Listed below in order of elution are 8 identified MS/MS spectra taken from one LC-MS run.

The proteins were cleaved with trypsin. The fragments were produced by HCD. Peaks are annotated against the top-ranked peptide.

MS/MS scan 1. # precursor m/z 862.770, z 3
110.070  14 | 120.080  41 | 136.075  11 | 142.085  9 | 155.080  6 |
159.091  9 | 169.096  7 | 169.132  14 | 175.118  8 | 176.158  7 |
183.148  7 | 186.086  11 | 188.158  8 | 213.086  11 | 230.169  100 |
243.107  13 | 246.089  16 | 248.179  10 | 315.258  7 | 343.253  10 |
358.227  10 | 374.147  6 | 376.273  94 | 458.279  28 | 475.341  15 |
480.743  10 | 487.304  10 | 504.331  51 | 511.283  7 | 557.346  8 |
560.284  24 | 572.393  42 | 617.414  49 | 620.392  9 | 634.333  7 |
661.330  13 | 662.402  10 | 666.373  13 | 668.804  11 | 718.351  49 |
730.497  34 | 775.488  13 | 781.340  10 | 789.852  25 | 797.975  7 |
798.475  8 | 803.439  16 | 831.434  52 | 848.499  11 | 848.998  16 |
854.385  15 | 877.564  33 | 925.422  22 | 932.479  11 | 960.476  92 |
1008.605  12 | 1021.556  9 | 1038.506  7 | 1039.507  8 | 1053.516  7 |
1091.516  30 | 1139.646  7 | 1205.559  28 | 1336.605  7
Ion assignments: 376.27 is y1 +K[+229.1629], 504.33 is y2 +Q, 617.41 is y3 +L, 730.50 is y4 +L, 877.56 is y5 +F, 1008.61 is y6 +M, 358.23 is b1 +[+229.1629]-Q, 560.28 is b3 +SD, 661.33 is b4 +T, 718.35 is b5 +G, 831.43 is b6 +L, 960.48 is b7 +E, 1091.52 is b8 +M, 1205.56 is b9 +N, 1336.61 is b10 +M, 487.30 is y2-NH3, 803.44 is a6, 932.48 is a7, 186.09 is int. NA, 243.11 is int. GNA, 246.09 is int. MN, 374.15 is int. MGNA, 120.08 is imm(F), 230.17 is whole tag
Best candidate: [+229.1629]-QSDTGLEMNMGNAMFLLQK[+229.1629]
Posterior probability: 0.99

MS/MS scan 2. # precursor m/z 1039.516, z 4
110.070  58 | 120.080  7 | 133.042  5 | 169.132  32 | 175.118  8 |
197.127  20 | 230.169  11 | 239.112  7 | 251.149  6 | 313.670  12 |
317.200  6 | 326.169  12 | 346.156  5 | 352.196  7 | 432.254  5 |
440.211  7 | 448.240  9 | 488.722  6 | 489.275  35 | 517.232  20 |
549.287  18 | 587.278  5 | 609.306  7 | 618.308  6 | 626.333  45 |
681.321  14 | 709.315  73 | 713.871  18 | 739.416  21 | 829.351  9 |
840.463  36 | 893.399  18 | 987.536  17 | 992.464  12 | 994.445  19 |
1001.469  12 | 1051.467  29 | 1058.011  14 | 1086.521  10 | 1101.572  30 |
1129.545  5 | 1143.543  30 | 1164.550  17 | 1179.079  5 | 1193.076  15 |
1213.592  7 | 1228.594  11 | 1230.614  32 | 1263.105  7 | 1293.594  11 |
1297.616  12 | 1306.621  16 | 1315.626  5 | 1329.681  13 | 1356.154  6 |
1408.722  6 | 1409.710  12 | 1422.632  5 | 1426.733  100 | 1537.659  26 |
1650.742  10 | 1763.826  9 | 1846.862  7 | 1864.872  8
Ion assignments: 175.12 is y1 +R, 432.25 is y4 +GLS, 489.28 is y5 +G, 626.33 is y6 +H, 313.67 is y6²⁺, 739.42 is y7 +I, 840.46 is y8 +T, 987.54 is y9 +F, 1101.57 is y10 +N, 1230.61 is y11 +E, 1329.68 is y12 +V, 1426.73 is y13 +P, 713.87 is y13²⁺, 317.20 is b1 +[+229.1629]-S, 448.24 is b2 +M, 549.29 is b3 +T, 709.32 is b4 +C[+57.0215], 893.40 is b6 +PS, 994.45 is b7 +T, 1051.47 is b8 +G, 1164.55 is b9 +L, 1293.59 is b10 +E, 1422.63 is b11 +E, 1537.66 is b12 +D, 1650.74 is b13 +I, 1763.83 is b14 +L, 1864.87 is b15 +T, 1001.47 is b16²⁺ +H, 1058.01 is b17²⁺ +I, 1086.52 is b18²⁺ +G, 1143.54 is b19²⁺ +N, 1193.08 is b20²⁺ +V, 1228.59 is b21²⁺ +A, 1315.63 is b23²⁺ +SS, 609.31 is y6-NH3, 1213.59 is y11-NH3, 1408.72 is y13-H2O, 1409.71 is y13-NH3, 1846.86 is b15-H2O, 992.46 is b16-H2O²⁺, 1263.11 is b22-H2O²⁺, 1306.62 is b23-H2O²⁺, 1356.15 is b24-H2O²⁺, 681.32 is a4, 169.13 is int. VP-CO, 197.13 is int. VP, 239.11 is int. TH, 251.15 is int. HI, 326.17 is int. PVE, 352.20 is int. LTH, 440.21 is int. PVEN, 587.28 is int. PVENF, 110.07 is imm(H), 120.08 is imm(F), 133.04 is imm(C(cam)), 230.17 is whole tag
Best candidate: [+229.1629]-SMTC[+57.0215]PSTGLEEDILTHIGNVASSVPVENFTIHGGLSR
Posterior probability: 0.99

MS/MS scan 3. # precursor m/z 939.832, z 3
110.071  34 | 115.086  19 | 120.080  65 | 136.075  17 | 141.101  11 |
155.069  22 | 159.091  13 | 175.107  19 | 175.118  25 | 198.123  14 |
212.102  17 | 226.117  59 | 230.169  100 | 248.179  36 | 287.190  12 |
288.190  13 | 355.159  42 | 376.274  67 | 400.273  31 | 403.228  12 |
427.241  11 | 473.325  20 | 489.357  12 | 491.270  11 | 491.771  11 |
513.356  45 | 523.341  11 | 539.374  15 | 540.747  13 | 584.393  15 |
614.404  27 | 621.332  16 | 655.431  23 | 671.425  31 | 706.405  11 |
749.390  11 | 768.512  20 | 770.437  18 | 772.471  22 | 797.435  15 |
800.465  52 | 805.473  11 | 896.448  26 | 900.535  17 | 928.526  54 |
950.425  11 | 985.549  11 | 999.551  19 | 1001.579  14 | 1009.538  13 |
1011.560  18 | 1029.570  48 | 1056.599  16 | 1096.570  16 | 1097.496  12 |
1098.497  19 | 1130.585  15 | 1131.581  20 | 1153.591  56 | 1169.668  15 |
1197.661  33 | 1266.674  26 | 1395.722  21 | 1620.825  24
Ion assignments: 175.12 is y1 +R, 403.23 is y3 +VE, 621.33 is y5 +AF, 749.39 is y6 +Q, 896.45 is y7 +F, 1009.54 is y8 +L, 1096.57 is y9 +S, 1153.59 is y10 +G, 1266.67 is y11 +L, 1395.72 is y12 +E, 1620.83 is y14 +PQ, 287.19 is b1 +[+229.1629]-G, 400.27 is b2 +L, 513.36 is b3 +L, 614.40 is b4 +T, 671.43 is b5 +G, 800.47 is b6 +E, 928.53 is b7 +Q, 1029.57 is b8 +T, 1197.66 is b10 +PA, 1011.56 is b8-H2O, 772.47 is a6, 900.54 is a7, 1001.58 is a8, 1169.67 is a10, 198.12 is int. PQ-CO, 226.12 is int. PQ, 355.16 is int. PQE, 120.08 is imm(F), 230.17 is whole tag
Best candidate: [+229.1629]-GLLTGEQTPAPQELGSLFQAFVER
Posterior probability: 0.99

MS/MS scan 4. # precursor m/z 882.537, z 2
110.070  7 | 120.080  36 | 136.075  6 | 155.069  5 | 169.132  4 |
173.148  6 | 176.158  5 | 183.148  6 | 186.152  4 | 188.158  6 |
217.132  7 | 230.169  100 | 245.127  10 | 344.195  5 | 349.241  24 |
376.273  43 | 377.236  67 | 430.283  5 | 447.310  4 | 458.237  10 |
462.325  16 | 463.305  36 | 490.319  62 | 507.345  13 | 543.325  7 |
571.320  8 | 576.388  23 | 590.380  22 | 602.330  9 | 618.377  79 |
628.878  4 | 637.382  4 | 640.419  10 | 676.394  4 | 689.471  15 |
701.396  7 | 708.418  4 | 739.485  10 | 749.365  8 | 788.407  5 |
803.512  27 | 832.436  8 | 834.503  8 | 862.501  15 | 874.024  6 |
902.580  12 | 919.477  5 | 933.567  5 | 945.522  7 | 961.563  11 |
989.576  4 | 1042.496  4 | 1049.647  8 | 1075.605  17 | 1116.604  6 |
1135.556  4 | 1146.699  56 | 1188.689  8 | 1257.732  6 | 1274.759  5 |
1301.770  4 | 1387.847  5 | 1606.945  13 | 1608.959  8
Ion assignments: 376.27 is y1 +K[+229.1629], 463.31 is y2 +S, 576.39 is y3 +L, 689.47 is y4 +L, 803.51 is y5 +N, 902.58 is y6 +V, 1049.65 is y7 +F, 1146.70 is y8 +P, 1274.76 is y9 +Q, 1387.85 is y10 +L, 377.24 is b1 +[+229.1629]-F, 490.32 is b2 +L, 618.38 is b3 +Q, 862.50 is b5 +PF, 961.56 is b6 +V, 1075.61 is b7 +N, 1188.69 is b8 +L, 1301.77 is b9 +L, 1257.73 is y9-NH3, 628.88 is y9-H2O²⁺, 349.24 is a1, 462.33 is a2, 590.38 is a3, 834.50 is a5, 933.57 is a6, 874.02 is prec-NH3²⁺, 217.13 is int. PF-CO, 245.13 is int. PF, 344.20 is int. PFV, 458.24 is int. PFVN, 571.32 is int. PFVNL, 120.08 is imm(F), 230.17 is whole tag
Best candidate: [+229.1629]-FLQPFVNLLSK[+229.1629]
Posterior probability: 0.99

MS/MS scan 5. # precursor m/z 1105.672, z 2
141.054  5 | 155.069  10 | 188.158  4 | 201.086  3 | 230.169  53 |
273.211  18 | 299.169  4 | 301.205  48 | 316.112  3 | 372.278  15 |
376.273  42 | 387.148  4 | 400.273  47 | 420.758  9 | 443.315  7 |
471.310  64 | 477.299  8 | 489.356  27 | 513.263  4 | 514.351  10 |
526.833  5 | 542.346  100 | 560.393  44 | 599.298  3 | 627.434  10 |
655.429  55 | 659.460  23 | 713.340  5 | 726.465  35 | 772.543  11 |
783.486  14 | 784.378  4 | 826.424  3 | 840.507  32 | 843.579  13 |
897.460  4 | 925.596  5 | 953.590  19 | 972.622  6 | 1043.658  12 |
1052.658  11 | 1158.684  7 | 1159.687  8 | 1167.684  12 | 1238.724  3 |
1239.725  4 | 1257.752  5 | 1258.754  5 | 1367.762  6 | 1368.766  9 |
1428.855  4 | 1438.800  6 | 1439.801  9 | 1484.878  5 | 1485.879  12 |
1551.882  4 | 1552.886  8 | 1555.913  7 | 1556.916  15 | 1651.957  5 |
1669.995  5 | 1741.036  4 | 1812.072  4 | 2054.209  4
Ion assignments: 376.27 is y1 +K[+229.1629], 489.36 is y2 +L, 560.39 is y3 +A, 659.46 is y4 +V, 772.54 is y5 +L, 843.58 is y6 +A, 972.62 is y7 +E, 1043.66 is y8 +A, 1158.68 is y9 +D, 1257.75 is y10 +V, 1484.88 is y13 +GGL, 1555.91 is y14 +A, 301.21 is b1 +[+229.1629]-A, 400.27 is b2 +V, 471.31 is b3 +A, 542.35 is b4 +A, 655.43 is b5 +I, 726.47 is b6 +A, 783.49 is b7 +G, 840.51 is b8 +G, 953.59 is b9 +L, 1052.66 is b10 +V, 1167.68 is b11 +D, 1238.72 is b12 +A, 1367.76 is b13 +E, 1438.80 is b14 +A, 1551.88 is b15 +L, 1651.96 is y15-NH3, 273.21 is a1, 372.28 is a2, 443.32 is a3, 514.35 is a4, 627.43 is a5, 925.60 is a9, 201.09 is int. AE, 299.17 is int. IAGG, 316.11 is int. DAE, 387.15 is int. DAEA, 230.17 is whole tag, 1159.69 is y9 isotope, 1239.73 is b12 isotope, 1258.75 is y10 isotope, 1368.77 is b13 isotope, 1439.80 is b14 isotope
Best candidate: [+229.1629]-AVAAIAGGLVDAEALVALK[+229.1629]
Posterior probability: 0.99

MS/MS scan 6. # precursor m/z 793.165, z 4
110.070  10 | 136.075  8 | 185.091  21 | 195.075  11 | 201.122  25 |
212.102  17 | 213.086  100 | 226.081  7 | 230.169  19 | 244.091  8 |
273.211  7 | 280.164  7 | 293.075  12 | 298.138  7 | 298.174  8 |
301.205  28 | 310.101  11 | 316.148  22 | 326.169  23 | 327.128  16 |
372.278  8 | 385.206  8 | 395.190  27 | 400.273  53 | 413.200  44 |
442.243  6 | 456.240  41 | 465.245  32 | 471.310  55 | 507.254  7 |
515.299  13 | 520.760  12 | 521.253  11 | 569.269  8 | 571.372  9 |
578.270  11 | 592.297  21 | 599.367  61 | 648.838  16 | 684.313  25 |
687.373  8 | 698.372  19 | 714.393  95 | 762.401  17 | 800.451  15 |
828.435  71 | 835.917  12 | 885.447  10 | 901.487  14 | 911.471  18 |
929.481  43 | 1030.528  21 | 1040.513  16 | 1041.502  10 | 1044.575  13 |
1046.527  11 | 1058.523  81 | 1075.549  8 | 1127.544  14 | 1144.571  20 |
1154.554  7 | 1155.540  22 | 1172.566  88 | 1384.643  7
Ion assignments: 687.37 is y6, 800.45 is y7 +L, 1044.58 is y9 +PF, 400.27 is b2 +[+229.1629]-LG, 515.30 is b3 +D, 1046.53 is b8, 592.30 is b9²⁺ +H, 648.84 is b10²⁺ +L, 698.37 is b11²⁺ +V, 762.40 is b12²⁺ +Q, 835.92 is b13²⁺ +M[+15.9949], 885.45 is b14²⁺ +V, 372.28 is a2, 110.07 is imm(H), 136.08 is imm(Y), 230.17 is whole tag
Best candidate: [+229.1629]-LGDPAEYAHLVQM[+15.9949]VIENPFLNGEVIR
Posterior probability: 0.90

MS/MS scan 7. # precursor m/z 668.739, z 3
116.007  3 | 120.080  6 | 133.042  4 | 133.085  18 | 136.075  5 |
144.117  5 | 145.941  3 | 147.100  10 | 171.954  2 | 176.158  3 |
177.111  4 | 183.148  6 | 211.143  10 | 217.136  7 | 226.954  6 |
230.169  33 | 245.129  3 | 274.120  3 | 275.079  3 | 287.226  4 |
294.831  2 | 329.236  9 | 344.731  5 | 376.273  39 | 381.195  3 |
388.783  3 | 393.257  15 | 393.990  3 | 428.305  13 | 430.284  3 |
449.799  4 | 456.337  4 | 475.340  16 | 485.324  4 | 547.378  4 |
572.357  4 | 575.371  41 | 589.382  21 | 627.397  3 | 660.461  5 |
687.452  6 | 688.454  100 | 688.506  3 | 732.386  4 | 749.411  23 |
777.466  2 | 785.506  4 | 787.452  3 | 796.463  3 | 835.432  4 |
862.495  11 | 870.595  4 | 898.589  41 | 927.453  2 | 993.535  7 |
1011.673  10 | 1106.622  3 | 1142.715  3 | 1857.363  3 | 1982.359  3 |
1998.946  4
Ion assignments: 376.27 is y1 +K[+229.1629], 475.34 is y2 +V, 589.38 is y3 +N, 749.41 is y4 +C[+57.0215], 862.50 is y5 +L, 993.54 is y6 +M, 1106.62 is y7 +L, 329.24 is b1 +[+229.1629]-V, 428.31 is b2 +V, 575.37 is b3 +F, 688.45 is b4 +I, 785.51 is b5 +P, 898.59 is b6 +L, 1011.67 is b7 +L, 1142.72 is b8 +M, 572.36 is y3-NH3, 732.39 is y4-NH3, 547.38 is a3, 660.46 is a4, 870.60 is a6, 183.15 is int. IP-CO, 211.14 is int. IP, 217.14 is int. LM-CO, 245.13 is int. LM, 274.12 is int. LC[+57.0215], 275.08 is int. C[+57.0215]N, 120.08 is imm(F), 133.04 is imm(C(cam)), 230.17 is whole tag
Best candidate: [+229.1629]-VVFIPLLMLC[+57.0215]NVK[+229.1629]
Posterior probability: 0.99

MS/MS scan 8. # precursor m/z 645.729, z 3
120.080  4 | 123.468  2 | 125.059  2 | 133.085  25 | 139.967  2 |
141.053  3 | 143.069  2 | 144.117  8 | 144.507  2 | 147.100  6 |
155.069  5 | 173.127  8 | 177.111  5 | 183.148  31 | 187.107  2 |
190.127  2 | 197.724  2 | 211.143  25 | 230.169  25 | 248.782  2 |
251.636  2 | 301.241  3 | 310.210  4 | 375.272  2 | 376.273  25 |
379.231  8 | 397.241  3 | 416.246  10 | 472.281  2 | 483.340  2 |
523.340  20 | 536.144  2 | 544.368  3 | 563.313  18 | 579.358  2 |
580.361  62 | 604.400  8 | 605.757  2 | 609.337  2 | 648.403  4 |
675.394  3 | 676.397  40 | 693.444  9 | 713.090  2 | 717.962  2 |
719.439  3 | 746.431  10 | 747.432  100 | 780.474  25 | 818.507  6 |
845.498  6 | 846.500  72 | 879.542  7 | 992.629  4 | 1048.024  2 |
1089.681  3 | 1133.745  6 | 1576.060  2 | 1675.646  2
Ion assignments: 376.27 is y1 +K[+229.1629], 523.34 is y2 +F, 580.36 is y3 +G, 693.44 is y4 +L, 780.47 is y5 +S, 879.54 is y6 +V, 992.63 is y7 +L, 1089.68 is y8 +P, 416.25 is b1 +[+229.1629]-W, 563.31 is b2 +F, 676.40 is b3 +L, 747.43 is b4 +A, 846.50 is b5 +V, 648.40 is a3, 719.44 is a4, 818.51 is a5, 183.15 is int. PL-CO, 187.11 is int. VS, 211.14 is int. PL, 310.21 is int. VPL, 397.24 is int. PLVS, 120.08 is imm(F), 230.17 is whole tag
Best candidate: [+229.1629]-WFLAVPLVSLGFK[+229.1629]
Posterior probability: 0.99